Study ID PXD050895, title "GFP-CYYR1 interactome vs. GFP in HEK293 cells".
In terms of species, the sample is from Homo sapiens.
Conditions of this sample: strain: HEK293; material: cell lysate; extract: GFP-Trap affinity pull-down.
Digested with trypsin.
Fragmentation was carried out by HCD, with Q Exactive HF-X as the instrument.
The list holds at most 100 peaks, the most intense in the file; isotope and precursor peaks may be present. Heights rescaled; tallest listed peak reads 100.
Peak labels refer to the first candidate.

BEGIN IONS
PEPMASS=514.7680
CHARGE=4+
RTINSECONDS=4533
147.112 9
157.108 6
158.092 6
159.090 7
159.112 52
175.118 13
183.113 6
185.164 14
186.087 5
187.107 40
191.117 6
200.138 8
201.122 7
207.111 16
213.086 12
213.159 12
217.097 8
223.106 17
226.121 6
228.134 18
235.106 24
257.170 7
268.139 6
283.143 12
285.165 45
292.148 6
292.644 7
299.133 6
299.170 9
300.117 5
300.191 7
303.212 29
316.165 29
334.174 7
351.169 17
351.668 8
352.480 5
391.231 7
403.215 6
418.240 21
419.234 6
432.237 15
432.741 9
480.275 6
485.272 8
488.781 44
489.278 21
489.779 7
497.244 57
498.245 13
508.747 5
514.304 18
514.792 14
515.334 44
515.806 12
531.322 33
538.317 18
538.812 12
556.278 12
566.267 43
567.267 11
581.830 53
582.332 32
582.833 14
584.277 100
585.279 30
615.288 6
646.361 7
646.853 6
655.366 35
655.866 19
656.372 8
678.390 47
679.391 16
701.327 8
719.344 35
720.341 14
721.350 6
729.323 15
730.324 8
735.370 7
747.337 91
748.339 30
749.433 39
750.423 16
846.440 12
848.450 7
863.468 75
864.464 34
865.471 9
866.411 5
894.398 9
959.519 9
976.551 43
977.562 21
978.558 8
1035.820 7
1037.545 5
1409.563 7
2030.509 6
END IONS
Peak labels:
y1: 147.112
y2: 303.212
y3: 418.240
y4: 531.322
y5: 678.390
y6: 749.433
y7: 863.468
y7(2+): 432.237
y8: 976.551
y8(2+): 488.781
y9(2+): 538.317
y10(2+): 581.830
y11(2+): 655.366
b2: 285.165
b4: 497.244
b5: 584.277
b5(2+): 292.644
b6: 747.337
b7: 894.398
y7-17: 846.440
y8-17: 959.519
y11-18(2+): 646.361
y11-17(2+): 646.853
b2-17: 268.139
b5-18: 566.267
b6-18: 729.323
a2: 257.170
a5: 556.278
a6: 719.344
a7: 866.411
NA-28 internal: 158.092
SV-28 internal: 159.112
VL-28 internal: 185.164
NA internal: 186.087
SV internal: 187.107
LN-28 internal: 200.138
FS-28 internal: 207.111
PD internal: 213.086
VL internal: 213.159
FS-18 internal: 217.097
LN internal: 228.134
FS internal: 235.106
LNA internal: 299.170
PDS internal: 300.117
SVL internal: 300.191
FSV-18 internal: 316.165
FSV internal: 334.174
y7(2+) M+1: 432.741
y8(2+) M+1: 489.278
y8(2+) M+2: 489.779
b4 M+1: 498.245
b5-18 M+1: 567.267
y10(2+) M+1: 582.332
y10(2+) M+2: 582.833
b5 M+1: 585.279
y11(2+) M+1: 655.866
y11(2+) M+2: 656.372
y5 M+1: 679.391
a6 M+1: 720.341
a6 M+2: 721.350
b6-18 M+1: 730.324
b6 M+1: 748.339
y7 M+1: 864.464
y7 M+2: 865.471
y8 M+1: 977.562
y8 M+2: 978.558
Leading candidate: RQPDSYFSVLNAFIDRK - very strong
Chemical formula: C93H142N26O27
Calculated mass: 2055.0538 Da
Precursor mass error: -5.3 ppm
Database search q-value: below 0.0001
Source protein: Cysteine protease ATG4B (ATG4B, Q9Y4P1)
Neutral mass: 2055.043 Da